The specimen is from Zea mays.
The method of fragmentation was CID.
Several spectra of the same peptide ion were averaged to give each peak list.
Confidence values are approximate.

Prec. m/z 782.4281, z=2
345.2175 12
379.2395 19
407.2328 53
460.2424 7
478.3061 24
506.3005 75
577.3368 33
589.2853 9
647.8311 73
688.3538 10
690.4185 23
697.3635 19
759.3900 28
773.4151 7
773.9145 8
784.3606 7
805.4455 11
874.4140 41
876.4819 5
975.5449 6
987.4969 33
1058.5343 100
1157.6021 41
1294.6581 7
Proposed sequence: GLVHVAIDAVEDAVR - 0.99
Molecular formula: C68H114N20O22
Calculated mass: 1562.8417 Da
Order not fixed by the main ion series: G1-L2, A13-R15
Peak identities:
345.2175: y3
379.2395: a4
407.2328: b4
460.2424: y4
478.3061: a5
506.3005: b5
577.3368: b6
589.2853: y5
647.8311: y12++
688.3538: y6
690.4185: b7
697.3635: y13++
759.3900: y7
773.4151: p-H2O++
773.9145: p-H2O++ isotope
805.4455: b8
874.4140: y8
876.4819: b9
975.5449: b10
987.4969: y9
1058.5343: y10
1157.6021: y11
1294.6581: y12